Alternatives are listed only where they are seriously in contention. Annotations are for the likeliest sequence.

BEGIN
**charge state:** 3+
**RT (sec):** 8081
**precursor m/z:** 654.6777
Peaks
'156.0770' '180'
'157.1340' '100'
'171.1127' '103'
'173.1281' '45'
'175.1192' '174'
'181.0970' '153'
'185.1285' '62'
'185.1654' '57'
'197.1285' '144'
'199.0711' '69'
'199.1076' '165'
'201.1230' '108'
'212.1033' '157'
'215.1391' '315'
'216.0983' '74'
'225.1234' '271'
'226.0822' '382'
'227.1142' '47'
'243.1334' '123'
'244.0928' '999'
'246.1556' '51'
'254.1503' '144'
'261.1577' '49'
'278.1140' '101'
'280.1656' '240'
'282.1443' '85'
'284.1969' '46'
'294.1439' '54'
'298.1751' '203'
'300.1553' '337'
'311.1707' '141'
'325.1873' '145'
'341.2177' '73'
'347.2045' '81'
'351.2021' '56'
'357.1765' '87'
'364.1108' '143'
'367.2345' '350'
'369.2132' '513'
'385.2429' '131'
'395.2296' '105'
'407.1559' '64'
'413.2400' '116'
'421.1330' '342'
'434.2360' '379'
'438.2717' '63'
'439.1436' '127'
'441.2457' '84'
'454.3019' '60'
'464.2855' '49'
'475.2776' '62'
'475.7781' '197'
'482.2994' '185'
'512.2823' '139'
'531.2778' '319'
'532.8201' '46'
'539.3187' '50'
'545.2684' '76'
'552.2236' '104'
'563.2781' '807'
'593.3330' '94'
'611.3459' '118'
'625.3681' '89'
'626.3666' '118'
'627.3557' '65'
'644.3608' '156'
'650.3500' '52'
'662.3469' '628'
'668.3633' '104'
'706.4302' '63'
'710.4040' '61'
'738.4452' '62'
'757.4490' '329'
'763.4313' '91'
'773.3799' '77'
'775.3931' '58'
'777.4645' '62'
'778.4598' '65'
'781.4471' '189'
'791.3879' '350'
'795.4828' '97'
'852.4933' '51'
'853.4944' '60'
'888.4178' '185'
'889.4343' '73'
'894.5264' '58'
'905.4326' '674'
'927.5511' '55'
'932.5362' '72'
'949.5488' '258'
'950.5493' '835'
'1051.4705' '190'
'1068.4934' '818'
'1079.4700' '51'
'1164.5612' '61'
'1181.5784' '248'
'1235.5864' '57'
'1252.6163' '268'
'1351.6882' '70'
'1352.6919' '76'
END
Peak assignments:
175.1192	y(1)+
246.1556	y(2)+
347.2045	y(3)+
434.2360	y(4)+
563.2781	y(5)+
282.1443	y(5)++
662.3469	y(6)+
791.3879	y(7)+
905.4326	y(8)+
1068.4934	y(9)+
1181.5784	y(10)+
1252.6163	y(11)+
1351.6882	y(12)+
775.3931	y(14)++
243.1334	b(2)+
300.1553	b(3)+
413.2400	b(4)+
611.3459	b(6)+
710.4040	b(7)+
781.4471	b(8)+
894.5264	b(9)+
545.2684	y(5)-H2O+
773.3799	y(7)-H2O+
1051.4705	y(9)-NH3+
1164.5612	y(10)-NH3+
1235.5864	y(11)-NH3+
225.1234	b(2)-H2O+
395.2296	b(4)-H2O+
593.3330	b(6)-H2O+
763.4313	b(8)-H2O+
215.1391	a(2)+
385.2429	a(4)+
157.1340	int. AI-CO
171.1127	int. LG
173.1281	int. TV-CO
181.0970	int. PT-H2O
185.1285	int. AI
199.1076	int. PT
201.1230	int. TV
216.0983	int. NE-CO
226.0822	int. NE-H2O
244.0928	int. NE
278.1140	int. YN
280.1656	int. PTV-H2O
284.1969	int. LGI
298.1751	int. PTV
369.2132	int. GIPT
407.1559	int. YNE
482.2994	int. PTVAI
1352.6919	y(12)+ iso1
Peptide candidates:
* ELGIPTVAIYNEVESTAR (0.99)
Elemental formula: C86H140N22O30; Mass error: +0.4 ppm; Matched intensity: 63%; Organism: Aquifex aeolicus; Observed mass: 1961.011 Da; Order not shown by the fragments: E1-L2, P5-T6

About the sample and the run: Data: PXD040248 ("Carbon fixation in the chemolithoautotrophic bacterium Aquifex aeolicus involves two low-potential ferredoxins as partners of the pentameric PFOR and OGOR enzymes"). The analysed material came from Aquifex aeolicus. Sample conditions: strain: VF5; material: cells; medium: SME mineral medium with thiosulfate under H2/CO2; time: late exponential phase; extract: total protein extract (5% SDS), S-Trap digestion. Digestion of the proteins employed trypsin. Acquisition details: instrument Q Exactive, fragmentation HCD.